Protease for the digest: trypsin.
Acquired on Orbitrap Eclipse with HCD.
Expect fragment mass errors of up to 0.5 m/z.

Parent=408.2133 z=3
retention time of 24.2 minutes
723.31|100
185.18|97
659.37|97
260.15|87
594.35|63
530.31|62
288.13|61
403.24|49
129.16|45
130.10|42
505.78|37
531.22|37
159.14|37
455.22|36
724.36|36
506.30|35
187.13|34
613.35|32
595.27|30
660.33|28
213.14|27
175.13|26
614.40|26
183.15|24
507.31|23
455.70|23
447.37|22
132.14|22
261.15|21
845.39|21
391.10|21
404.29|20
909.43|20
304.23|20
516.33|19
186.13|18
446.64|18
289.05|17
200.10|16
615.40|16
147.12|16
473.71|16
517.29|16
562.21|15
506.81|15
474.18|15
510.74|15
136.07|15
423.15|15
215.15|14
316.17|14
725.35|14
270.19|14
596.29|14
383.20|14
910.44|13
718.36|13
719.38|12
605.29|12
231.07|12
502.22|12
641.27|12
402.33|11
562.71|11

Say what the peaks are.
147.12 [y1], 594.35 [y5], 723.31 [y6], 909.43 [y7], 455.22 [y7++], 505.78 [y8++], 562.21 [y9++], 213.14 [b2], 129.16 [y1-H2O], 185.18 [a2], 402.33 [precursor-H2O+++], 159.14 [imm(W)], 595.27 [y5 13C], 724.36 [y6 13C], 910.44 [y7 13C]

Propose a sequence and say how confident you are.
VLTWESGM(ox)RK, probability 0.99

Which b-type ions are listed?
b2.

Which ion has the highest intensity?
The peak at m/z 723.31 is the ion y6, which here means the last 6 residues (ESGMRK), charge 1+.

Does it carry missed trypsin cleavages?
Missed cleavage count: 1; located after R9.